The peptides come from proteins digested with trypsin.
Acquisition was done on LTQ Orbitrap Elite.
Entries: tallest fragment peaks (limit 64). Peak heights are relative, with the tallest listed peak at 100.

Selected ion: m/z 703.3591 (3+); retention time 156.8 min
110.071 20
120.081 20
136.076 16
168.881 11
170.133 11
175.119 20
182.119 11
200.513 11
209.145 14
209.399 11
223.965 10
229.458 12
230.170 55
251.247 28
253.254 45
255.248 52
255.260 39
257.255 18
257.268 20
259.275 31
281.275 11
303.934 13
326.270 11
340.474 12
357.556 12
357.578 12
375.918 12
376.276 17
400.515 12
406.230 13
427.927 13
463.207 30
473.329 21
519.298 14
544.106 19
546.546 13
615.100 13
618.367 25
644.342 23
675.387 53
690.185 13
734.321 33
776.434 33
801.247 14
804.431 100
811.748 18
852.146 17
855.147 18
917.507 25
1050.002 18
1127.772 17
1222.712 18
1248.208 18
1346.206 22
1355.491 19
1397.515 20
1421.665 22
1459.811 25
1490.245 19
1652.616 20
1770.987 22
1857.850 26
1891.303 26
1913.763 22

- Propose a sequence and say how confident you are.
  (+229.16)-TSTVGEIVNLMGVDC(+57.02)QR, probability 99%

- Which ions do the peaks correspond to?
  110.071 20 ?
120.081 20 ?
136.076 16 ?
168.881 11 ?
170.133 11 ?
175.119 20 y1
182.119 11 ?
200.513 11 ?
209.145 14 ?
209.399 11 ?
223.965 10 ?
229.458 12 ?
230.170 55 cleaved tag
251.247 28 ?
253.254 45 ?
255.248 52 ?
255.260 39 ?
257.255 18 ?
257.268 20 ?
259.275 31 ?
281.275 11 ?
303.934 13 ?
326.270 11 ?
340.474 12 ?
357.556 12 ?
357.578 12 ?
375.918 12 ?
376.276 17 ?
400.515 12 ?
406.230 13 ?
427.927 13 ?
463.207 30 y3
473.329 21 ?
519.298 14 b3
544.106 19 ?
546.546 13 ?
615.100 13 ?
618.367 25 b4
644.342 23 ?
675.387 53 b5
690.185 13 ?
734.321 33 y6
776.434 33 a6
801.247 14 ?
804.431 100 b6
811.748 18 ?
852.146 17 ?
855.147 18 ?
917.507 25 b7
1050.002 18 ?
1127.772 17 ?
1222.712 18 ?
1248.208 18 ?
1346.206 22 ?
1355.491 19 ?
1397.515 20 ?
1421.665 22 ?
1459.811 25 ?
1490.245 19 ?
1652.616 20 ?
1770.987 22 ?
1857.850 26 ?
1891.303 26 ?
1913.763 22 ?

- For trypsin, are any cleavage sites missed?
  No missed sites.

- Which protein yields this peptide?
  ABC-type glutathione-S-conjugate transporter (MGAL_10B069087, A0A8B6BQI9), residues 427 to 443.

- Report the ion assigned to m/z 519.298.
  m/z 519.298: b3, the first 3 residues (TST), charge 1+.

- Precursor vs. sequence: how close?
  The computed m/z is 703.3608; the error is therefore -2.4 ppm.